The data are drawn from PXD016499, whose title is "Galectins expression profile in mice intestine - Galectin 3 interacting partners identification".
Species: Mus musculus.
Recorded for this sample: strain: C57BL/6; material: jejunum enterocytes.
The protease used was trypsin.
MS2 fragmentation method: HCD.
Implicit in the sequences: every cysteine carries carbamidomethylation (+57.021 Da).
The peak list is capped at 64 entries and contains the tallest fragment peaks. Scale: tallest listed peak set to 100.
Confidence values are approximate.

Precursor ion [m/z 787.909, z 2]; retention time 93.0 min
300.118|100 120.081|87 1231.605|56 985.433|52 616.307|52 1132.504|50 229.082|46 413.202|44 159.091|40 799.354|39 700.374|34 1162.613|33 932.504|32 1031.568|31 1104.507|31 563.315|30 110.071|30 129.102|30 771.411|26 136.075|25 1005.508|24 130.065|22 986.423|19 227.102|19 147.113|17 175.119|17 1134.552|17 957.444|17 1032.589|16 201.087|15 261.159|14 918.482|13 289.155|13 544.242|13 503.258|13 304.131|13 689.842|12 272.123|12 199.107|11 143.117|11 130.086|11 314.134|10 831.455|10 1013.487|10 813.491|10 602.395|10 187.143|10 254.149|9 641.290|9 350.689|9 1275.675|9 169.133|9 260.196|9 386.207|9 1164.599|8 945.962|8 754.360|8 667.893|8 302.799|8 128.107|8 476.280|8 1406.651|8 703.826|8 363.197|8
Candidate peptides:
  [Acetyl]-DAALMVTNDGATILK, probability 85%
Chemical formula: C67H115N17O24S; Intensity explained: 29%; Bonds covered: 8 of 14; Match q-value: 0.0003; Source protein: T-complex protein 1 subunit beta (Cct2, P80314); Protein's organism: Mus musculus
Peak annotations: 300.118 -> b3, 229.082 -> b2, 413.202 -> b4, 1162.613 -> y11, 932.504 -> y9, 1031.568 -> y10, 129.102 -> y1-H2O, 147.113 -> y1, 201.087 -> a2, 544.242 -> b5, 272.123 -> a3, 130.086 -> y1-NH3, 831.455 -> y8, 260.196 -> y2